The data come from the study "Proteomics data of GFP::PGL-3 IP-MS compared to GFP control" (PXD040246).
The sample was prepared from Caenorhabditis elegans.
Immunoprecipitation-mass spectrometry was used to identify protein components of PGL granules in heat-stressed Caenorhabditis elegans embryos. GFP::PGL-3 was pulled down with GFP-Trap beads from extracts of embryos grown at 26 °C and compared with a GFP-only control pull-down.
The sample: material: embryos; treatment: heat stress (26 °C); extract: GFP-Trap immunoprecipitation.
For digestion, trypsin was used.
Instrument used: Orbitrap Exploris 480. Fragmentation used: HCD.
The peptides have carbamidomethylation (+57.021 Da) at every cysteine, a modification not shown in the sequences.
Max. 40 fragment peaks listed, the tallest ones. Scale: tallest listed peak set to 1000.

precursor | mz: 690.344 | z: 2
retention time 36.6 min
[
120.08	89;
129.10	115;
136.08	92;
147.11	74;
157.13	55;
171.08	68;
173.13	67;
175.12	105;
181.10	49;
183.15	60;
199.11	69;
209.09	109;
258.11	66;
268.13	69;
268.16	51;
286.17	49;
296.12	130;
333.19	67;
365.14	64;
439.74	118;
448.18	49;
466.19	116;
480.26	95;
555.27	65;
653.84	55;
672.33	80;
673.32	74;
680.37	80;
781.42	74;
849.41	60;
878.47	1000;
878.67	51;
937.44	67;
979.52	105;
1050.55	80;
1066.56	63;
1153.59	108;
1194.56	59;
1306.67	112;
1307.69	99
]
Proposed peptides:
* EPSSTPTSLFGTR [very high]
Mods: none | Chemical formula: C59H94N16O22 | Intensity explained: 55% | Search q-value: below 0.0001 | Order not shown by the fragments: E1-P2, S8-L9, G11-T12
Annotation:
mz,ion
120.08,immonium F
175.12,y1
199.11,a2
209.09,b2-H2O
296.12,b3-H2O
333.19,y3
439.74,y8²⁺
480.26,y4
680.37,y6
781.42,y7
878.47,y8
979.52,y9
1066.56,y10
1153.59,y11